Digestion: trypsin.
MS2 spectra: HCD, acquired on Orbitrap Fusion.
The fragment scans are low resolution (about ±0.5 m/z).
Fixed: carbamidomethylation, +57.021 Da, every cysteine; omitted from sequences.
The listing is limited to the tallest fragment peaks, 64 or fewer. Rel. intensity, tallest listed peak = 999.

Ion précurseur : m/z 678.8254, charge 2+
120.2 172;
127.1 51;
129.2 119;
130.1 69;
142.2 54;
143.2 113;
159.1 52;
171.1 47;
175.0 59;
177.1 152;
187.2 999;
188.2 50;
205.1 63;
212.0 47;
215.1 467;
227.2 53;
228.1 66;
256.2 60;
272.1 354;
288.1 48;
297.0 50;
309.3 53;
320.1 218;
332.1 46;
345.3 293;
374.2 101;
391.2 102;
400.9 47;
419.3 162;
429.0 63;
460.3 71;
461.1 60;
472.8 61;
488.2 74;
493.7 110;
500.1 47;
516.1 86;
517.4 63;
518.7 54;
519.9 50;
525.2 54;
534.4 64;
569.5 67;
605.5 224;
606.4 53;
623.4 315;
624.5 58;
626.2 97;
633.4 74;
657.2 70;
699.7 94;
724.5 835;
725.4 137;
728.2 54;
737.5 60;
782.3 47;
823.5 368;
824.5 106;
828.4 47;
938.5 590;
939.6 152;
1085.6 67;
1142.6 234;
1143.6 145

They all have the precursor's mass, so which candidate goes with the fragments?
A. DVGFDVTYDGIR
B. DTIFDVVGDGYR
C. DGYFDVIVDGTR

DVGFDVTYDGIR, listed as A. Matched b and y ions per candidate: 15 for A, 1 for B and 1 for C.

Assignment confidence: 99%
What each peak is: 120.2 immonium F, 175.0 y1, 187.2 a2, 215.1 b2, 272.1 b3, 288.1 y2, 345.3 y3, 391.2 a4, 419.3 b4, 460.3 y4, 516.1 b5-H2O, 623.4 y5, 624.5 y5 iso1, 633.4 b6, 724.5 y6, 725.4 y6 iso1, 823.5 y7, 824.5 y7 iso1, 938.5 y8, 939.6 y8 iso1, 1085.6 y9, 1142.6 y10, 1143.6 y10 iso1